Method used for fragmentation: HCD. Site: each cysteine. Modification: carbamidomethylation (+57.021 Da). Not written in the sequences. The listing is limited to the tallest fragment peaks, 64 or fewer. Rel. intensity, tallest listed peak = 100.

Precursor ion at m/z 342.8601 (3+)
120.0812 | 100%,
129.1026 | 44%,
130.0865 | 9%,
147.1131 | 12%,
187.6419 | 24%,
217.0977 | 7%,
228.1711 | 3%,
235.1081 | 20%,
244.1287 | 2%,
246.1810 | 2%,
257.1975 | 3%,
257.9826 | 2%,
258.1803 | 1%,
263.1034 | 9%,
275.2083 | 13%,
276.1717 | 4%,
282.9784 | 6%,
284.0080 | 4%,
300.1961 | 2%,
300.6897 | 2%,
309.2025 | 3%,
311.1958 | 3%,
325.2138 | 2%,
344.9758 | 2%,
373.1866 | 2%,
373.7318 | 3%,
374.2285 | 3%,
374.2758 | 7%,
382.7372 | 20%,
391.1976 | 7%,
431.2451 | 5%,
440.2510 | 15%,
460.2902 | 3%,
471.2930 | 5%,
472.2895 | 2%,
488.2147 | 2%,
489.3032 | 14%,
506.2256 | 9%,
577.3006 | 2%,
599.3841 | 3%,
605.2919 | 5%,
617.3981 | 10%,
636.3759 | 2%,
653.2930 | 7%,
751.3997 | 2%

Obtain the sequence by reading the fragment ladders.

The precursor m/z of 342.8601 at charge 3+ translates to a neutral mass of 1025.558 Da.

y series, read from the C-terminus, starting from water plus a proton (19.018):
y1 147.1131: +128.0953 = K
y2 275.2083: +128.0952 = K
y3 374.2758: +99.0675 = V
y4 489.3032: +115.0274 = D
y5 617.3981: +128.0949 = K
Subtract the last y ion from the whole peptide (MH+): 409.17 = a gap (residues unknown)

b series, N-terminal end first, starting from the mass of a proton (1.007):
b2 263.1034: +262.0961 = possibly D + F, or M + M (order not shown)
b? 653.2930: +390.1896 = a gap (residues unknown)
From the final b ion to the whole peptide (MH+ minus water): 355.26 = a gap (residues unknown)

Across the two ladders, b 263.1034 to the complement of y 617.3981: 147.07 = F

Sequence with mass gaps: (262.0961 Da)FKDVKK.

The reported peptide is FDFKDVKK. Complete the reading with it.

The gap of 262.0961 is FD, calculated 262.095.
Calculated mass 1025.555 Da; observed 1025.558 Da.

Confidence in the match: high
Labelled peaks: 147.1131 is y1 +K; 275.2083 is y2 +K; 374.2758 is y3 +V; 187.6419 is y3²⁺; 489.3032 is y4 +D; 617.3981 is y5 +K; 309.2025 is y5²⁺; 382.7372 is y6²⁺ +F; 440.2510 is y7²⁺ +D; 263.1034 is b2 +FD; 653.2930 is b5 +FKD; 129.1026 is y1-H2O; 130.0865 is y1-NH3; 257.1975 is y2-H2O; 258.1803 is y2-NH3; 471.2930 is y4-H2O; 599.3841 is y5-H2O; 300.1961 is y5-H2O²⁺; 300.6897 is y5-NH3²⁺; 373.7318 is y6-H2O²⁺; 431.2451 is y7-H2O²⁺; 235.1081 is a2; 228.1711 is int. VK; 244.1287 is int. KD; 276.1717 is int. FK; 391.1976 is int. DFK; 506.2256 is int. DFKD; 120.0812 is F immonium